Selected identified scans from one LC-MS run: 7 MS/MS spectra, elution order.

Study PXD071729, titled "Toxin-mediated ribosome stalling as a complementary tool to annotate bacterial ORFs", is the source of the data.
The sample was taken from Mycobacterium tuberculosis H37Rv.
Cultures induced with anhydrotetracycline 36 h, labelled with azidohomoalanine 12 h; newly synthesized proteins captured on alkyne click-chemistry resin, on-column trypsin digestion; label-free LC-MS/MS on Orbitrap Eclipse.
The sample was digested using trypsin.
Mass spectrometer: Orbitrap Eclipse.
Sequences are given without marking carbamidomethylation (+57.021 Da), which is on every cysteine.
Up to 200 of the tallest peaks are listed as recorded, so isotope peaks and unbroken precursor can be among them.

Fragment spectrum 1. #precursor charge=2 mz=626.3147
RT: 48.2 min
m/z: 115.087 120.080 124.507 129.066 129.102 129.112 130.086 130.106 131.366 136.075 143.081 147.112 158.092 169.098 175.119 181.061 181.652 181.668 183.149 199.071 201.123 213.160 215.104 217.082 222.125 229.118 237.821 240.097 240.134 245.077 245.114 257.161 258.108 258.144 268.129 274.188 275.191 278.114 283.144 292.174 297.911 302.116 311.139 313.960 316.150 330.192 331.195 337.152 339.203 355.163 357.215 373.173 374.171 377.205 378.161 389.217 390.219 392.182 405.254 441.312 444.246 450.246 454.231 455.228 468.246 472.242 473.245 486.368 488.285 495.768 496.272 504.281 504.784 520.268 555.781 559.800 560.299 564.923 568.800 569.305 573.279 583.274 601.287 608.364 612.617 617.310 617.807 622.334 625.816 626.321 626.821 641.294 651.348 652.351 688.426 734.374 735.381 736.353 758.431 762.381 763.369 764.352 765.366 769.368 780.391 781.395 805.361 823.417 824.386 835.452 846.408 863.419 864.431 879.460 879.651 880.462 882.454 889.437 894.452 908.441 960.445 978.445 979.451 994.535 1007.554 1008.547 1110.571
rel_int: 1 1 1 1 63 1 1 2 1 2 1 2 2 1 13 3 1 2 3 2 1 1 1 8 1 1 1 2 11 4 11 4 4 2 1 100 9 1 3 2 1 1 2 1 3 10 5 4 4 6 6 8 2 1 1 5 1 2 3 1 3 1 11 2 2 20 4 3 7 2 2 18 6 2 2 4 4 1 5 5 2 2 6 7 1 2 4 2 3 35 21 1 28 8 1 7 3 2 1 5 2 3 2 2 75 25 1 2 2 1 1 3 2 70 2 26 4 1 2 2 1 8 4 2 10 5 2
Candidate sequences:
* DEKVEYVDVR, probability 0.99
Peak annotations: 129.112 [immonium R]; 136.075 [immonium Y]; 158.092 [y1-NH3]; 175.119 [y1]; 201.123 [int. VE-CO]; 215.104 [int. VD]; 217.082 [a2]; 229.118 [int. VE]; 240.134 [int. EK-H2O]; 245.077 [b2]; 257.161 [y2-NH3]; 258.144 [int. EK]; 274.188 [y2]; 275.191 [y2 M+1]; 339.203 [int. EKV-H2O]; 355.163 [b3-H2O]; 357.215 [int. EKV]; 373.173 [b3]; 374.171 [int. VEY-H2O]; 389.217 [y3]; 390.219 [y3 M+1]; 392.182 [int. VEY]; 444.246 [a4]; 454.231 [b4-H2O]; 472.242 [b4]; 473.245 [b4 M+1]; 488.285 [y4]; 495.768 [y8-NH3(2+)]; 496.272 [y8-NH3(2+) M+1]; 504.281 [y8(2+)]; 504.784 [y8(2+) M+1]; 559.800 [y9-H2O(2+)]; 560.299 [y9-H2O(2+) M+1]; 568.800 [y9(2+)]; 569.305 [y9(2+) M+1]; 583.274 [b5-H2O]; 601.287 [b5]; 617.310 [parent-H2O(2+)]; 617.807 [parent-NH3(2+)]; 651.348 [y5]; 652.351 [y5 M+1]; 736.353 [a6]; 762.381 [y6-H2O]; 763.369 [y6-NH3]; 764.352 [b6]; 780.391 [y6]; 781.395 [y6 M+1]; 863.419 [b7]; 879.460 [y7]; 880.462 [y7 M+1]; 960.445 [b8-H2O]; 978.445 [b8]; 979.451 [b8 M+1]; 1007.554 [y8]

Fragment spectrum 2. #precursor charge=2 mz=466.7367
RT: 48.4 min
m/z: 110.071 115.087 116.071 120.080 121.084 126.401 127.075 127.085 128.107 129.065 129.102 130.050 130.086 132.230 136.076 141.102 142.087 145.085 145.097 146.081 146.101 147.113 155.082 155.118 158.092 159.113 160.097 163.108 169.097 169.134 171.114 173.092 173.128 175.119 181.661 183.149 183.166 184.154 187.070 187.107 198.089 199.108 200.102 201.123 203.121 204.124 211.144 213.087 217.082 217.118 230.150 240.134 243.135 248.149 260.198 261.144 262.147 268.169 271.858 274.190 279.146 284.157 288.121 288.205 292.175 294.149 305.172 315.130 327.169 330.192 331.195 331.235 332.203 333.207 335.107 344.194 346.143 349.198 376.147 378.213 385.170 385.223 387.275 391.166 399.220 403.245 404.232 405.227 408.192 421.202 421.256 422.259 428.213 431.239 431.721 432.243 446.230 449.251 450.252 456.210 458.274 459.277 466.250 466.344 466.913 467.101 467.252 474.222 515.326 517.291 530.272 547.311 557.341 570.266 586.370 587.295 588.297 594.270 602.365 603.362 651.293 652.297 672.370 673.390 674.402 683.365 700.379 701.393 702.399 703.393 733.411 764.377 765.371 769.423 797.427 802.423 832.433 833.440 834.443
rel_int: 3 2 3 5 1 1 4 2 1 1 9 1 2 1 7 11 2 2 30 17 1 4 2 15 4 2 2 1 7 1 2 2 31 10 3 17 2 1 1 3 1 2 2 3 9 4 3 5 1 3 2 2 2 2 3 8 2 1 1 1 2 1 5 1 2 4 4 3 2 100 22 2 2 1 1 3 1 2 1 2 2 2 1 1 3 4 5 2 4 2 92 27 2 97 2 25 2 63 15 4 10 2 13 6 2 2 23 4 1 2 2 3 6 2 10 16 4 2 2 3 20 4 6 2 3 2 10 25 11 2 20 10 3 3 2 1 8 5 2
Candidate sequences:
* APIGWNM[+15.9949]K, probability 0.90
Peak annotations: 129.102 [y1-H2O]; 130.086 [y1-NH3]; 141.102 [a2]; 147.113 [y1]; 169.097 [b2]; 230.150 [y2-CH4SO]; 294.149 [y2]; 344.194 [y3-CH4SO]; 391.166 [y3-NH3]; 408.192 [y3]; 530.272 [y4-CH4SO]; 587.295 [y5-CH4SO]; 588.297 [y5-CH4SO M+1]; 594.270 [y4]; 651.293 [y5]; 652.297 [y5 M+1]; 700.379 [y6-CH4SO]; 764.377 [y6]; 797.427 [y7-CH4SO]

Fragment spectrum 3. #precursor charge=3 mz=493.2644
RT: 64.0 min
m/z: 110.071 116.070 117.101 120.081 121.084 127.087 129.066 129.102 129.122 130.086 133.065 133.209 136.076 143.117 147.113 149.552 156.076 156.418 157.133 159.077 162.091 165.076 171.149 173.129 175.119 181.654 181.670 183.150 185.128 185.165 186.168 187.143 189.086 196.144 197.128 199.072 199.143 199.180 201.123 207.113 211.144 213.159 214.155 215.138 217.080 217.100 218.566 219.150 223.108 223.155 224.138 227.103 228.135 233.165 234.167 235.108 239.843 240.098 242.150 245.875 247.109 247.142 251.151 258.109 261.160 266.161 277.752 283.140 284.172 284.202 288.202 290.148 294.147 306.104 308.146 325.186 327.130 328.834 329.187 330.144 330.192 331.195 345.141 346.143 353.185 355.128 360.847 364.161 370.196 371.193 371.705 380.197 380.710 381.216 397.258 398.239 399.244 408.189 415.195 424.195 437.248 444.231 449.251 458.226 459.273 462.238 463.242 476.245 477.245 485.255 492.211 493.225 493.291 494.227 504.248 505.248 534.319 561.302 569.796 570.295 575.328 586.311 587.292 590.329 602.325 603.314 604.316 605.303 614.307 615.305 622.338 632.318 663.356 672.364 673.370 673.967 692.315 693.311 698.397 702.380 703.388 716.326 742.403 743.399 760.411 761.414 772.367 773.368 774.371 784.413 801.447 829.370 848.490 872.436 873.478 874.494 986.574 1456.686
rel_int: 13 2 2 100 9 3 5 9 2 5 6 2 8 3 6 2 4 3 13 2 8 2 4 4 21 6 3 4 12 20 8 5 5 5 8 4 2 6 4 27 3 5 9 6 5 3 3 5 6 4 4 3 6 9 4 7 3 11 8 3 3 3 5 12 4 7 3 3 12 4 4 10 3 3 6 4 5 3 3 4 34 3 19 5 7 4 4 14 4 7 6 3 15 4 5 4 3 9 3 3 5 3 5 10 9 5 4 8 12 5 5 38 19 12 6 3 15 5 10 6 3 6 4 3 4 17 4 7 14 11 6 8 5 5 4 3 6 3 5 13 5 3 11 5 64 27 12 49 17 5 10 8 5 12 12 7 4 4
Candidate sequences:
* FSEQLLPEHLHK, probability 0.99
Peak annotations: 110.071 [immonium H]; 120.081 [immonium F]; 121.084 [immonium F M+1]; 129.102 [y1-H2O]; 130.086 [y1-NH3]; 147.113 [y1]; 207.113 [a2]; 217.100 [b2-H2O]; 235.108 [b2]; 266.161 [y2-H2O]; 284.172 [y2]; 327.130 [int. SEQ-H2O]; 345.141 [int. SEQ]; 346.143 [int. SEQ M+1]; 353.185 [int. EQL-H2O]; 364.161 [int. PEH]; 371.193 [int. EQL]; 371.705 [y6-H2O(2+)]; 380.710 [y6(2+)]; 397.258 [y3]; 437.248 [y7(2+)]; 458.226 [int. SEQL]; 477.245 [int. LPEH]; 534.319 [y4]; 587.292 [b5-H2O]; 605.303 [b5]; 614.307 [int. PEHLH]; 615.305 [int. PEHLH M+1]; 622.338 [y10(2+)]; 663.356 [y5]; 742.403 [y6-H2O]; 760.411 [y6]; 761.414 [y6 M+1]; 873.478 [y7]; 986.574 [y8]

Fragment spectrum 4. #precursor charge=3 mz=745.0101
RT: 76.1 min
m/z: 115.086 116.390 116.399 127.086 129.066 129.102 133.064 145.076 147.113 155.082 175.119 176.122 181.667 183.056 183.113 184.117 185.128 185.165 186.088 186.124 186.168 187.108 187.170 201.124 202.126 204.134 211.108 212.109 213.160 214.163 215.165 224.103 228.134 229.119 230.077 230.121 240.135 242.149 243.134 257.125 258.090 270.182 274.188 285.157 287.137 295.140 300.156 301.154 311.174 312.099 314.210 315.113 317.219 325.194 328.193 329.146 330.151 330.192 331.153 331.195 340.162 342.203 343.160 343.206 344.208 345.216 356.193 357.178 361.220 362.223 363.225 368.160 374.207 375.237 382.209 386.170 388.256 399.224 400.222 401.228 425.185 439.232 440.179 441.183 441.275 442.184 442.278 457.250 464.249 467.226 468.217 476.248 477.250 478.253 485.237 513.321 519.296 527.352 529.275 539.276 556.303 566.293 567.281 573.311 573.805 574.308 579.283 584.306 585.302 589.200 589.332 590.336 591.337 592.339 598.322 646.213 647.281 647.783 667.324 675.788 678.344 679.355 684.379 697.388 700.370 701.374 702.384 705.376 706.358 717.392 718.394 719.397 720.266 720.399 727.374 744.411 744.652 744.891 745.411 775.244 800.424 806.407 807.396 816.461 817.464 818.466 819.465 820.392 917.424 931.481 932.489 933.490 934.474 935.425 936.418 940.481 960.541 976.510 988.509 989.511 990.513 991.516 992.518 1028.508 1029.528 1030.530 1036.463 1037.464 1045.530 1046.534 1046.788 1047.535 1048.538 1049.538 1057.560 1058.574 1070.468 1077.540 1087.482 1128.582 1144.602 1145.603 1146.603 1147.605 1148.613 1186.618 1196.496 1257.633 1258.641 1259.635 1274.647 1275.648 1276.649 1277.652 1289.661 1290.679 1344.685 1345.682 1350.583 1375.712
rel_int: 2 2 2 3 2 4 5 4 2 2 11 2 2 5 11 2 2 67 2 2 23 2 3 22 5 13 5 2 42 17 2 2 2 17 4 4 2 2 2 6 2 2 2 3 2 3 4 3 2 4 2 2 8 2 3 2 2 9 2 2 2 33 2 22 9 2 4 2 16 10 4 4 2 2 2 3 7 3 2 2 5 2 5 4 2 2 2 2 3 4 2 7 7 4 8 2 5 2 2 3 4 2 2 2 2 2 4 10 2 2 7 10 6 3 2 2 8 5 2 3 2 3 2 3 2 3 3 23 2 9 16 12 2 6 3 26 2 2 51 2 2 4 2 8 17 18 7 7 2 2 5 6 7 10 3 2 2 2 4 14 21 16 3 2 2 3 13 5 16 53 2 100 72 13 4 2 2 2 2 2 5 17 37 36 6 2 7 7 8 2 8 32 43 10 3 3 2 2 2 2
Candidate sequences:
* VEAGQVIADGPCTDDGEMALGK, probability 0.99
Peak annotations: 129.102 [y1-H2O]; 147.113 [y1]; 186.124 [y2-H2O]; 187.108 [y2-NH3]; 201.124 [a2]; 202.126 [a2 M+1]; 204.134 [y2]; 211.108 [b2-H2O]; 212.109 [b2-H2O M+1]; 229.119 [b2]; 230.121 [b2 M+1]; 300.156 [b3]; 317.219 [y3]; 357.178 [b4]; 388.256 [y4]; 467.226 [b5-H2O]; 468.217 [y9(2+)]; 485.237 [b5]; 519.296 [y5]; 566.293 [b6-H2O]; 567.281 [b6-NH3]; 584.306 [b6]; 647.281 [y12(2+)]; 647.783 [y12(2+) M+1]; 675.788 [y13(2+)]; 697.388 [b7]; 820.392 [y8]; 935.425 [y9]; 940.481 [b10]; 1036.463 [y10]; 1037.464 [y10 M+1]; 1196.496 [y11]; 1350.583 [y13]

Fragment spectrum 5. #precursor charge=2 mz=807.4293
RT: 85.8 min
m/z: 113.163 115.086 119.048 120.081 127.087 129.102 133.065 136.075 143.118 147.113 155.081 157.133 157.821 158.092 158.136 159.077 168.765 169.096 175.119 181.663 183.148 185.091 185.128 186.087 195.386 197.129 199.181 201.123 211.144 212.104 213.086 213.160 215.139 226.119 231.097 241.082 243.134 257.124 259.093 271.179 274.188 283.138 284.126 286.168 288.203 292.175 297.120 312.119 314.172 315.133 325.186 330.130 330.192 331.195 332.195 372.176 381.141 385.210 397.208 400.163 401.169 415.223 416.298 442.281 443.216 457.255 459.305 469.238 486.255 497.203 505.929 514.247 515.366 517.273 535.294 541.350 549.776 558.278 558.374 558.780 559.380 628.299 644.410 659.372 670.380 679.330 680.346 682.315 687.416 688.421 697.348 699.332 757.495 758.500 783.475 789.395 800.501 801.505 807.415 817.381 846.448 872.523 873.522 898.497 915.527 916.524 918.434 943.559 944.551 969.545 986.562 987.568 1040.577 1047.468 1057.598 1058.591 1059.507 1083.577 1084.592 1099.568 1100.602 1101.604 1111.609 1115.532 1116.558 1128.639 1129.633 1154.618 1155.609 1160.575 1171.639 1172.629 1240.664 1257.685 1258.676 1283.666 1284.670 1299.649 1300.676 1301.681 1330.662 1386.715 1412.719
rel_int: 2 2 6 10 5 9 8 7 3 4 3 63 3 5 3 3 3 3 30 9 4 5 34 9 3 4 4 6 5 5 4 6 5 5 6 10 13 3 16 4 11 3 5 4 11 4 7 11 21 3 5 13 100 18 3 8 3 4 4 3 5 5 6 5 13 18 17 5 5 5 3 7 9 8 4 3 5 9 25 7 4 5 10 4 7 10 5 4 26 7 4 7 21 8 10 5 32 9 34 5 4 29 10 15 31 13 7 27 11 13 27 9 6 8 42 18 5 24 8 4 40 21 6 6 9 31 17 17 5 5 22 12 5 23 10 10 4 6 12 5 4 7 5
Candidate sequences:
* ALVGLIETGQGEGDVR, probability 0.90
Peak annotations: 157.133 [a2]; 158.092 [y1-NH3]; 158.136 [a2 M+1]; 175.119 [y1]; 185.128 [b2]; 274.188 [y2]; 817.381 [y8]; 918.434 [y9]; 1047.468 [y10]; 1160.575 [y11]; 1330.662 [y13]; 1412.719 [y14-NH3]

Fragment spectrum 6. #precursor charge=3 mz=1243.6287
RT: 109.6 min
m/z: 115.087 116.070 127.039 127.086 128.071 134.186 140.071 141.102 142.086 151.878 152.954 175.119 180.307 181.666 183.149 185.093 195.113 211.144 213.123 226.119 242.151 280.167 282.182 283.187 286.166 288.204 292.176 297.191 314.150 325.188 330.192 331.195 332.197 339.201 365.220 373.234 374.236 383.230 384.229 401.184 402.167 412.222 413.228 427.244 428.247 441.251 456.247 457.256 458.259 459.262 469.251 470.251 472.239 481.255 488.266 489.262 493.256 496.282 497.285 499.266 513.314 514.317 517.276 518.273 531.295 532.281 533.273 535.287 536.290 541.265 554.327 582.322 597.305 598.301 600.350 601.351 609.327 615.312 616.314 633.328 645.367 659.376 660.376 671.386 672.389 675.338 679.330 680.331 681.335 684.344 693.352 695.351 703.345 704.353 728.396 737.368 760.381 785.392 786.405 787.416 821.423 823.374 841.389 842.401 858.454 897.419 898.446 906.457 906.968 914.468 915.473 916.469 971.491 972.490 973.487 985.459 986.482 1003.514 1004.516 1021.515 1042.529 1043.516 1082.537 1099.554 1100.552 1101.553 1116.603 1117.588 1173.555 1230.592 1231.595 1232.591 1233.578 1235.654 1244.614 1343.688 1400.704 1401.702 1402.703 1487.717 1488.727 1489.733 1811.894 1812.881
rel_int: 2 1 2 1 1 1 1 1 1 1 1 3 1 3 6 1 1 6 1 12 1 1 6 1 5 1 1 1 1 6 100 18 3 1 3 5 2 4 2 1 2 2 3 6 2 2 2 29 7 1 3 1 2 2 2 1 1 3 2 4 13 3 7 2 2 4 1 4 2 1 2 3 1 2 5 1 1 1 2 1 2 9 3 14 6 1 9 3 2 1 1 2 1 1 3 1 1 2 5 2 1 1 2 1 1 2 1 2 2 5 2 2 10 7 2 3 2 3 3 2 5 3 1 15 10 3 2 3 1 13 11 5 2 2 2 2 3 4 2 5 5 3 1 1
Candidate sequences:
* LPSFSLTSTSITDGQPLATPQVSGIMGAGGADASPQLR, probability 0.99
Peak annotations: 175.119 [y1]; 183.149 [a2]; 211.144 [b2]; 280.167 [b3-H2O]; 282.182 [int. PLA]; 283.187 [int. PLA M+1]; 288.204 [y2]; 325.188 [int. PQV]; 339.201 [int. QPL]; 383.230 [int. PLAT]; 384.229 [int. PLAT M+1]; 412.222 [int. PQVS]; 496.282 [y4-NH3]; 497.285 [y4-NH3 M+1]; 513.314 [y4]; 514.317 [y4 M+1]; 532.281 [b5]; 541.265 [y12-H2O(2+)]; 582.322 [int. PQVSGI]; 600.350 [y5]; 601.351 [y5 M+1]; 633.328 [int. PSFSLT]; 645.367 [b6]; 671.386 [y6]; 672.389 [y6 M+1]; 728.396 [b7-H2O]; 785.392 [y17-NH3(2+)]; 786.405 [y7]; 906.457 [y19(2+)]; 914.468 [y9]; 915.473 [y9 M+1]; 916.469 [b9-H2O]; 971.491 [y10]; 972.490 [y10 M+1]; 973.487 [y10 M+2]; 1003.514 [b10-H2O]; 1004.516 [b10-H2O M+1]; 1021.515 [b10]; 1042.529 [y11]; 1082.537 [y12-NH3]; 1099.554 [y12]; 1100.552 [y12 M+1]; 1101.553 [y12 M+2]; 1116.603 [b11-H2O]; 1230.592 [y13]; 1231.595 [y13 M+1]; 1232.591 [y13 M+2]; 1235.654 [b12]; 1343.688 [y14]; 1400.704 [y15]; 1401.702 [y15 M+1]; 1402.703 [y15 M+2]; 1487.717 [y16]; 1488.727 [y16 M+1]; 1489.733 [y16 M+2]; 1811.894 [y19]

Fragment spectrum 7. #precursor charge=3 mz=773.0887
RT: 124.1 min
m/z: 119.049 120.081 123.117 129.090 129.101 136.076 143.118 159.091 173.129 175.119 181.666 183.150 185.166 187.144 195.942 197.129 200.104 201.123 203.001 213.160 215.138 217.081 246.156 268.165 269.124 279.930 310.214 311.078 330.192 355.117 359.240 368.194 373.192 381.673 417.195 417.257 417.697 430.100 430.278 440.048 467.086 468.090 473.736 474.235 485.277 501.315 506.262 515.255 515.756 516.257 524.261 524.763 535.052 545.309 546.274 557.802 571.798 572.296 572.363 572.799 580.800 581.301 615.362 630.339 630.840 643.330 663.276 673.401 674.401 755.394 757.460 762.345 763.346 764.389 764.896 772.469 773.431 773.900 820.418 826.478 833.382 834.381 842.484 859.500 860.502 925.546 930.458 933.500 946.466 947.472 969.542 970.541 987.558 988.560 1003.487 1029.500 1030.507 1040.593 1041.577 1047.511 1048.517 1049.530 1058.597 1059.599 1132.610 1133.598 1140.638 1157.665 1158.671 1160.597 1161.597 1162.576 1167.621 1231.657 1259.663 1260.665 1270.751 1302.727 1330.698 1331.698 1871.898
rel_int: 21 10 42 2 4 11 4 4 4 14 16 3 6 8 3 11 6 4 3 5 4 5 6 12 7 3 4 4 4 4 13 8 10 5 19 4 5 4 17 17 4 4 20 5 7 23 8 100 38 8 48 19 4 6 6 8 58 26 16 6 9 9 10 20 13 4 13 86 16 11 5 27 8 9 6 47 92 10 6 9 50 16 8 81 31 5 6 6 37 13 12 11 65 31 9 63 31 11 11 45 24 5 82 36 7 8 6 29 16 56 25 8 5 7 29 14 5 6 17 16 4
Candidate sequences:
* RDFEDVALTLVAQSVTAAALAR, probability 0.99
Peak annotations: 120.081 [immonium F]; 173.129 [int. VT-CO]; 175.119 [y1]; 185.166 [int. LV-CO]; 187.144 [int. LT-CO]; 197.129 [int. LT-H2O]; 200.104 [int. AQ]; 201.123 [int. VT]; 213.160 [int. LV]; 215.138 [int. LT]; 246.156 [y2]; 359.240 [y3]; 381.673 [b6(2+)]; 417.195 [b7(2+)]; 417.697 [b7(2+) M+1]; 430.278 [y4]; 473.736 [b8(2+)]; 474.235 [b8(2+) M+1]; 485.277 [y10-H2O(2+)]; 501.315 [y5]; 515.255 [b9-H2O(2+)]; 515.756 [b9-H2O(2+) M+1]; 516.257 [b9-H2O(2+) M+2]; 524.261 [b9(2+)]; 524.763 [b9(2+) M+1]; 571.798 [b10-H2O(2+)]; 572.296 [b10-H2O(2+) M+1]; 572.799 [b10-H2O(2+) M+2]; 580.800 [b10(2+)]; 581.301 [b10(2+) M+1]; 630.339 [b11(2+)]; 630.840 [b11(2+) M+1]; 663.276 [b5]; 673.401 [y7]; 674.401 [y7 M+1]; 762.345 [b6]; 763.346 [b6 M+1]; 764.389 [b14-H2O(2+)]; 764.896 [b14-H2O(2+) M+1]; 833.382 [b7]; 834.381 [b7 M+1]; 859.500 [y9]; 860.502 [y9 M+1]; 946.466 [b8]; 947.472 [b8 M+1]; 969.542 [y10-H2O]; 970.541 [y10-H2O M+1]; 987.558 [y10]; 988.560 [y10 M+1]; 1029.500 [b9-H2O]; 1030.507 [b9-H2O M+1]; 1040.593 [y11-H2O]; 1041.577 [y11-NH3]; 1047.511 [b9]; 1048.517 [b9 M+1]; 1058.597 [y11]; 1059.599 [y11 M+1]; 1140.638 [y12-NH3]; 1157.665 [y12]; 1158.671 [y12 M+1]; 1160.597 [b10]; 1161.597 [b10 M+1]; 1259.663 [b11]; 1260.665 [b11 M+1]; 1270.751 [y13]; 1330.698 [b12]; 1331.698 [b12 M+1]